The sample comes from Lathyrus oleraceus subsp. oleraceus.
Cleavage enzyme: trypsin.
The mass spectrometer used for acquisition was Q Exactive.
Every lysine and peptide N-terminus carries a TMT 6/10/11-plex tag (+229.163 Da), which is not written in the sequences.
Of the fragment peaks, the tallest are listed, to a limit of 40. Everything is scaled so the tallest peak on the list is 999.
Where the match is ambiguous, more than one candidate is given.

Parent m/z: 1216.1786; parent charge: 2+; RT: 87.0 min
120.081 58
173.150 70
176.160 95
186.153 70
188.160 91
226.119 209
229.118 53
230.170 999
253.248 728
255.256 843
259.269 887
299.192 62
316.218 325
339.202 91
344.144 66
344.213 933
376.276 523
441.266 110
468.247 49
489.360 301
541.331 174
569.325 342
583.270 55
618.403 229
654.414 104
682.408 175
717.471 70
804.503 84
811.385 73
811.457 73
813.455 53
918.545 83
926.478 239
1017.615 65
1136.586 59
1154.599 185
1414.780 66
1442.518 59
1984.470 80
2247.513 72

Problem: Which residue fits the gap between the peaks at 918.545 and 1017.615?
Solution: Gap: 99.070 | Match: valine (V) | Residue mass: 99.068

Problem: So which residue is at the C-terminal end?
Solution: K, lysine.

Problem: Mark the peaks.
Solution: 376.276 is y1, 489.360 is y2, 618.403 is y3, 717.471 is y4, 804.503 is y5, 918.545 is y6, 1017.615 is y7, 344.213 is b1, 441.266 is b2, 569.325 is b3, 682.408 is b4, 811.457 is b5, 926.478 is b6, 1154.599 is b8, 1136.586 is b8-18, 316.218 is a1, 541.331 is a3, 654.414 is a4, 226.119 is int PQ, 229.118 is int DL, 339.202 is int PQL, 344.144 is int DLD, 468.247 is int PQLQ(+0.98), 583.270 is int PQLQ(+0.98)D, 120.081 is Imm-F, 230.170 is cleaved tag

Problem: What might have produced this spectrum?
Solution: NPQLQ(+0.98)DLDIFVNSVEIK
Reliability: firm
Lower-ranked matches: -

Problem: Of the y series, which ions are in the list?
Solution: y1, y2, y3, y4, y5, y6 and y7.

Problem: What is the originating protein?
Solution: Vicilin (P13918, Pisum sativum), residues 278 to 294 (not unique: other genes encoding it, 4).